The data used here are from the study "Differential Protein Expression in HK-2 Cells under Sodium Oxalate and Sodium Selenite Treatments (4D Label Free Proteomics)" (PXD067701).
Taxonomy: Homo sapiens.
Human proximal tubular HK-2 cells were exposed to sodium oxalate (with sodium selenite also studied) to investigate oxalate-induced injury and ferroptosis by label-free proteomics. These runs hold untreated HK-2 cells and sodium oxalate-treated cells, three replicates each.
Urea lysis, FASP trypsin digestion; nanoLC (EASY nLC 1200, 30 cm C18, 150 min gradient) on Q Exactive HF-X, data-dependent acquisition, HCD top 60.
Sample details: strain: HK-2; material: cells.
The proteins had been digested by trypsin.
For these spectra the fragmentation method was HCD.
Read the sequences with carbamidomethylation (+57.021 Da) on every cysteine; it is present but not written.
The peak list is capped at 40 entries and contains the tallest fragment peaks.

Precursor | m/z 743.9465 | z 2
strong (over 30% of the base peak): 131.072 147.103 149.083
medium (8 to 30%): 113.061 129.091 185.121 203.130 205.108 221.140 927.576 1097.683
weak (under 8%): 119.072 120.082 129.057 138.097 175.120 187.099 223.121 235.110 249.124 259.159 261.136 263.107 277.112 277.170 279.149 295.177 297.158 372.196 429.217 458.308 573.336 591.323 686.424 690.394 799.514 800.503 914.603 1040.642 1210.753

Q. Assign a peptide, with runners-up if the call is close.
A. EFIGLQLLDVLAR
Confidence: almost certain

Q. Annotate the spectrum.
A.
m/z 1097.683: y10
m/z 927.576: y8
m/z 120.082: imm. F
m/z 249.124: a2
m/z 799.514: y7
m/z 686.424: y6
m/z 175.120: y1
m/z 372.196: b3-H2O
m/z 429.217: b4-H2O
m/z 1210.753: y11
m/z 573.336: y5
m/z 458.308: y4
m/z 1040.642: y9

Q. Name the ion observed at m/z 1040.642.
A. At m/z 1040.642: y9, corresponding to the last 9 residues (LQLLDVLAR), charge 1+.

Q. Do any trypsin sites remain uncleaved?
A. No, none.